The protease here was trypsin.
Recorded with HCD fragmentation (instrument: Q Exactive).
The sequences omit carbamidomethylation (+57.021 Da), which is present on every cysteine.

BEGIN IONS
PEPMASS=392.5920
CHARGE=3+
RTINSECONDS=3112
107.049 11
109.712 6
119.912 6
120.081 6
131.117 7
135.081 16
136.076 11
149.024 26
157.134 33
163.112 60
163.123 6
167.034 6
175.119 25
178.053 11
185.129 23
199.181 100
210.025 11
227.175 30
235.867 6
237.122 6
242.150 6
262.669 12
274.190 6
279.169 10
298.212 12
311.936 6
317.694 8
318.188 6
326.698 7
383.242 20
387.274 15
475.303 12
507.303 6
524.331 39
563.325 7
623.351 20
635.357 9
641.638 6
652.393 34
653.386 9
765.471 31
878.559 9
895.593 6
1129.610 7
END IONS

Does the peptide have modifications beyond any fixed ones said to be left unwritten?
None.

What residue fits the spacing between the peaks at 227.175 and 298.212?
The observed gap, 71.037, agrees with the residue mass of alanine (A), 71.037.

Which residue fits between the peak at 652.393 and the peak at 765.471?
The spacing of 113.078 matches leucine or isoleucine (L/I), whose residue mass is 113.084.

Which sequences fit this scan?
{"LLALLQHLVR": "confident"}

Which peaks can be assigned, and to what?
199.181 [a2] | 524.331 [y4] | 652.393 [y5] | 157.134 [int. LA-CO] | 765.471 [y6] | 227.175 [b2] | 175.119 [y1] | 185.129 [int. LA] | 383.242 [y6++] | 387.274 [y3] | 298.212 [b3] | 262.669 [y4++] | 475.303 [y8++] | 878.559 [y7] | 635.357 [y5-NH3] | 326.698 [y5++] | 274.190 [y2] | 242.150 [int. LQ] | 318.188 [y5-NH3++] | 507.303 [y4-NH3]

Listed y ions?
y1, y2, y3, y4, y5, y6, y7 and y8.

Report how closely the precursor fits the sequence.
The computed m/z is 392.5923; the error is therefore -0.7 ppm.

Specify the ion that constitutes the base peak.
Peak at m/z 199.181, assigned a2: the first 2 residues (LL), charge 1+, minus CO.

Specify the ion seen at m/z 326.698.
m/z 326.698 is due to y5++, that is, the last 5 residues (QHLVR), charge 2+.